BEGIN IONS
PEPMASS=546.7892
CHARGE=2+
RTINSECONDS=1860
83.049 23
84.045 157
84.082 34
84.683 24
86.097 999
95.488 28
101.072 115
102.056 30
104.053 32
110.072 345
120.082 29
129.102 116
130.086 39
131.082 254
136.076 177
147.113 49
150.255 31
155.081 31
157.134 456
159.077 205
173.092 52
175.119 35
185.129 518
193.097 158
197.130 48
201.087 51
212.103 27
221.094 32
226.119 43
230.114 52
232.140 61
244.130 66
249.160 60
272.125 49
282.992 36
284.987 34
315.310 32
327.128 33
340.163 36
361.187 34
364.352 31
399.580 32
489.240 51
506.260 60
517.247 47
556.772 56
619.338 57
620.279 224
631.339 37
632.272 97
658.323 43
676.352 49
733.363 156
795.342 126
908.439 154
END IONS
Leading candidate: IAASMLSTGNK, probability 90%
Chemical formula: C45H81N13O16S
Monoisotopic mass: 1091.5645 Da
Share of listed intensity explained: 57%
Backbone bonds with an ion: 4 of 10
From protein: KpsF/GutQ family sugar-phosphate isomerase (F7218_07120, A0A7K1P1P6)
Protein positions: 67-77
Peak identities: 147.113: y1, 506.260: y5, 619.338: y6, 908.439: y9, 185.129: b2, 129.102: y1-H2O, 130.086: y1-NH3, 244.130: y2-NH3, 489.240: y5-NH3, 733.363: y7-NH3, 157.134: a2, 131.082: int. AS-CO, 159.077: int. AS, 212.103: int. AAS-H2O, 230.114: int. AAS, 84.082: imm. K-NH3, 86.097: imm. L/I, 104.053: imm. M

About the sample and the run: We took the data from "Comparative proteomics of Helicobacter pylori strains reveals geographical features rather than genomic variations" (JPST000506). Recorded for this sample: organism: Helicobacter pylori. The protein sample was treated with trypsin for digestion.